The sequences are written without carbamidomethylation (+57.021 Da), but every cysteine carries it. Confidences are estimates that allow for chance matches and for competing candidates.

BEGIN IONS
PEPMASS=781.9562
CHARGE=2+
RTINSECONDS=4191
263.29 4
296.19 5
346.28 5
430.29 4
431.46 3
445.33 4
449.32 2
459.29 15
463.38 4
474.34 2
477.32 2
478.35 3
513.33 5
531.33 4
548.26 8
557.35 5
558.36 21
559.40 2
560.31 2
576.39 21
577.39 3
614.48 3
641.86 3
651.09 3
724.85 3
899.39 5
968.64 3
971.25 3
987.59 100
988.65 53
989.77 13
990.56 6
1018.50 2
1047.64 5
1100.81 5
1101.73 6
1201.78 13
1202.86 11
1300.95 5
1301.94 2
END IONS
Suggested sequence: VYVTLPESTVTLLK 0.99
Modifications: none
Chemical formula: C73H123N15O22
Cleavages seen: 6 of 13
Observed mass: 1561.898 Da
Order taken from the database: V1-Y2, P6-T9, T11-K14
Labelled peaks:
- b2, 263.29
- b4-H2O, 445.33
- b4, 463.38
- y4, 474.34
- b5-H2O, 558.36
- b5, 576.39
- b5 isotope, 577.39
- y12++, 651.09
- y9, 987.59
- y9 isotope, 988.65
- b9, 990.56
- y10, 1100.81
- y11, 1201.78
- y11 isotope, 1202.86
- y12, 1300.95
- y12 isotope, 1301.94

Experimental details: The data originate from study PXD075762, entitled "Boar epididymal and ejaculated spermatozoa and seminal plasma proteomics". The sample derives from Sus scrofa domesticus. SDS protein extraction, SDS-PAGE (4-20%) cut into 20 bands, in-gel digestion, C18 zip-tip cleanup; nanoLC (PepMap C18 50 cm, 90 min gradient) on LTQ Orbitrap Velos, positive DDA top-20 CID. Conditions of this sample: strain: Pietrain; material: epididymal spermatozoa; health: mature fertile; fraction: gel band 18; extract: SDS extraction, SDS-PAGE in-gel tryptic digest. Proteolysis was carried out with trypsin. Instrument: LTQ Orbitrap Velos (fragmentation by CID). Fragment tolerance: 0.5 m/z.